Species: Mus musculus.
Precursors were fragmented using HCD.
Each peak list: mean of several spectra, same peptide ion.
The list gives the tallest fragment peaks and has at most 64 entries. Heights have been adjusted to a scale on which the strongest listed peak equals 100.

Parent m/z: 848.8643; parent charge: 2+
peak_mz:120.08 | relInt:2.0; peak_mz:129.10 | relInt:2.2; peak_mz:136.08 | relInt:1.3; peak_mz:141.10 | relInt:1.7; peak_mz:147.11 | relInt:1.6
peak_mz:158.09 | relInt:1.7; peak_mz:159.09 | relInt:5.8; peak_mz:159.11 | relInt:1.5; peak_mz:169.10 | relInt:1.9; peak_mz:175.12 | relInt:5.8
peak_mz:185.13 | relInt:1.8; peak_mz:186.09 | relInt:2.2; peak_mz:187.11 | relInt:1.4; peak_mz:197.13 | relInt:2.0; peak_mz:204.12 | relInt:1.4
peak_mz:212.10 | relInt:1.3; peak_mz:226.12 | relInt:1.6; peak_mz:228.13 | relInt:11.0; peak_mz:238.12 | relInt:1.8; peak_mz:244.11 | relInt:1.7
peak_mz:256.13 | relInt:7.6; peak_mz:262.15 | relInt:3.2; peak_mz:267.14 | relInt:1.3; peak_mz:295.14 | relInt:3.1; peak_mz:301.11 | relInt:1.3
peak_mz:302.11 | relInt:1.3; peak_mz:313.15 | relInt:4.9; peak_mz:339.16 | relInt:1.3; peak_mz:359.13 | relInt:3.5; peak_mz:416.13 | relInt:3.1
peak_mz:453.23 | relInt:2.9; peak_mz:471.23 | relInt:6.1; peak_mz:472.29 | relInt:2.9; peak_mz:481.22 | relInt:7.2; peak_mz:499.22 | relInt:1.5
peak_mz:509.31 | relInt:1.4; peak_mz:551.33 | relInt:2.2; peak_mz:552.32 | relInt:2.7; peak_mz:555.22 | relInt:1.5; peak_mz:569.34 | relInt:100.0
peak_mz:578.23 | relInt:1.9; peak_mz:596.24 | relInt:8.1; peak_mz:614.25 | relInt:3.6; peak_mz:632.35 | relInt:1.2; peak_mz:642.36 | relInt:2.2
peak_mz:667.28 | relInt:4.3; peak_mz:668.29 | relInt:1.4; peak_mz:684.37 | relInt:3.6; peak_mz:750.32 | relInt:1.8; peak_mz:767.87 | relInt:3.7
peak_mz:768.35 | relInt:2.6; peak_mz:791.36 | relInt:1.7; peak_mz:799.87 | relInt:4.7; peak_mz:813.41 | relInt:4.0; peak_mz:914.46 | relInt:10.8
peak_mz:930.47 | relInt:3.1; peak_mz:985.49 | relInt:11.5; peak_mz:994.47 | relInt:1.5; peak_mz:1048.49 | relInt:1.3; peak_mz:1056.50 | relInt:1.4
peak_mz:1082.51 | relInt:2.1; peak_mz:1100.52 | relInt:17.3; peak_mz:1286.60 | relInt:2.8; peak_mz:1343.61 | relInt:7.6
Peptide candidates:
* SS[Phospho]VGWDATEDPPLSR | weak, 50%
* S[Phospho]SVGWDATEDPPLSR | weak, 50%
Protein's organism: Mus musculus
Annotated peaks (first sequence):
y1-NH3 158.09
immonium W 159.09
y1 175.12
GW internal 244.11
b3-H3PO4 256.13
y2 262.15
WD internal 302.11
b4-H3PO4 313.15
GWD internal 359.13
b5-H3PO4 499.22
y5-H2O 551.33
y5 569.34
b6-H3PO4 614.25
y6 684.37
prec-H3PO4^2 799.87
y7 813.41
y8 914.46
y9 985.49
y10-H2O 1082.51
y10 1100.52
y11 1286.60
y12 1343.61